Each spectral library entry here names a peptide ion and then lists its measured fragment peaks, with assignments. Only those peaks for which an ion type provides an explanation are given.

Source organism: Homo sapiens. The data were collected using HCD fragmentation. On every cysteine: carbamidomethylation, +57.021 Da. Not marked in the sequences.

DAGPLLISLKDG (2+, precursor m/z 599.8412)
pic 127.088 / 12 <int(GP-CO)>,
pic 155.083 / 25 <int(GP)>,
pic 159.078 / 59 <a2>,
pic 183.151 / 36 <int(PL-CO)>,
pic 187.073 / 45 <b2>,
pic 191.068 / 15 <y2>,
pic 211.146 / 31 <int(PL)>,
pic 226.121 / 8 <int(AGP)>,
pic 242.189 / 20 <int(LK)>,
pic 244.095 / 15 <b3>,
pic 268.168 / 35 <int(GPL)>,
pic 319.164 / 62 <y3>,
pic 324.231 / 19 <int(PLL)>,
pic 329.220 / 10 <int(SLK)>,
pic 339.207 / 12 <int(AGPL)>,
pic 341.148 / 11 <b4>,
pic 381.252 / 20 <int(GPLL)>,
pic 426.241 / 16 <a5>,
pic 432.249 / 26 <y4>,
pic 436.224 / 10 <b5-H2O>,
pic 444.250 / 19 <int(SLKD)>,
pic 454.233 / 20 <b5>,
pic 478.301 / 42 <y9 2+>,
pic 519.282 / 82 <y5>,
pic 539.322 / 15 <a6>,
pic 567.321 / 22 <b6>,
pic 632.367 / 100 <y6>,
pic 745.451 / 73 <y7>,
pic 858.540 / 20 <y8>,
pic 937.581 / 9 <y9-H2O>,
pic 955.592 / 20 <y9>,
pic 1012.612 / 33 <y10>
Conf.: near certain, 99%